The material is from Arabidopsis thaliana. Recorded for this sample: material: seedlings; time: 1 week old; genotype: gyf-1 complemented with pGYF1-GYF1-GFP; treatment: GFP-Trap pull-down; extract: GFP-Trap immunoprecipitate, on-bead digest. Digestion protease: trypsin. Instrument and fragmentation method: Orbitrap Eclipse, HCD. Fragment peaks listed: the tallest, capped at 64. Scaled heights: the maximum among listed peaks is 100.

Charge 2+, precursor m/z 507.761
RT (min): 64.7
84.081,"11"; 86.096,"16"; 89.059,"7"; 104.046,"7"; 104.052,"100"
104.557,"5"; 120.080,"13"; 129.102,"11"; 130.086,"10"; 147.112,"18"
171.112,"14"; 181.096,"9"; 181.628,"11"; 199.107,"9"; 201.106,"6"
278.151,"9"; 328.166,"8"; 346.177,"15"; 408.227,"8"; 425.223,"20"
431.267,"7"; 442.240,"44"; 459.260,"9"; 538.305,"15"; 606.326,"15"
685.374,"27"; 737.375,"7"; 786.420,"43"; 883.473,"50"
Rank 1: MPTFIFMK, probability 99%
Mods: none; Molecular formula: C49H75N9O10S2; Monoisotopic mass: 1013.5078 Da; Cleavages seen: 7 of 7; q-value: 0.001; From protein: Thioredoxin H3 (TRX3, Q42403); Protein's organism: Arabidopsis thaliana; Precursor neutral mass: 1013.507 Da; Order taken from the database: none
Peak labels: 104.05 imm. M | 883.47 y7 | 442.24 y7++ | 786.42 y6 | 685.37 y5 | 425.22 y3 | 147.11 y1 | 86.10 imm. L/I | 606.33 internal-PTFIF | 538.31 y4 | 346.18 internal-PTF | 171.11 internal-PT-CO | 120.08 imm. F | 129.10 y1-H2O | 84.08 imm. K-NH3 | 130.09 y1-NH3 | 459.26 internal-PTFI | 278.15 y2 | 181.10 internal-PT-H2O | 199.11 internal-PT | 328.17 internal-PTF-H2O | 408.23 internal-FIF | 737.38 b6 | 201.11 a2